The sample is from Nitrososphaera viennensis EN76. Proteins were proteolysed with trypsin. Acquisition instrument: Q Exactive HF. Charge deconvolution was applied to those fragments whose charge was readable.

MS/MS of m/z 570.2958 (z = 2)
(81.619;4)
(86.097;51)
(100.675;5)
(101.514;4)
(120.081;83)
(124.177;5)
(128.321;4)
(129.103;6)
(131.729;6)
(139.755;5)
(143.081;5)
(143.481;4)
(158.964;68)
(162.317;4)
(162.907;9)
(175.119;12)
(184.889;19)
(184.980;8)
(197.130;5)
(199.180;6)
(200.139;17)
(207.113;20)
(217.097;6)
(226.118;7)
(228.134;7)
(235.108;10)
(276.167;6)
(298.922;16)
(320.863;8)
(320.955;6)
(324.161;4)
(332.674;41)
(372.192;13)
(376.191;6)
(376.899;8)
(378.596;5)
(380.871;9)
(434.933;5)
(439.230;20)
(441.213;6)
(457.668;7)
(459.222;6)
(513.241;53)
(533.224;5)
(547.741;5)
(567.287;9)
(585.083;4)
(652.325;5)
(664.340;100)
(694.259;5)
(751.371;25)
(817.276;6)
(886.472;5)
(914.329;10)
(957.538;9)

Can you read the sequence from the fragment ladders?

Precursor record: m/z 570.2958 | charge 2+ | neutral mass 1138.577 Da.

In the y series, reading runs from the C-terminus and begins at water plus a proton (19.018):
y1 175.119: +156.101 = R
y2 276.167: +101.048 = T
y3 439.230: +163.063 = Y
y4 567.287: +128.057 = Q
y5 664.340: +97.053 = P
y6 751.371: +87.031 = S
Last y ion to whole peptide (MH+): 388.21 = residues left unassigned

These singly charged ions give only part of the sequence: (388.21 Da)SPQYTR.

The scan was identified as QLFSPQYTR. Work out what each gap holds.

Gap 388.21 -> QLF (388.211)
Total: 1138.577 Da calculated, 1138.577 Da from the precursor.

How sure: 0.99
Peak labels: 86.097 imm L/I, 120.081 imm F, 175.119 y1, 207.113 internal FS-CO, 217.097 internal FS-H2O, 226.118 internal PQ, 235.108 internal FS, 276.167 y2, 324.161 y5-NH3(2+), 332.674 y5(2+), 372.192 b3-NH3, 376.191 y6(2+), 439.230 y3, 441.213 y7-NH3(2+), 459.222 b4-NH3, 567.287 y4, 664.340 y5, 751.371 y6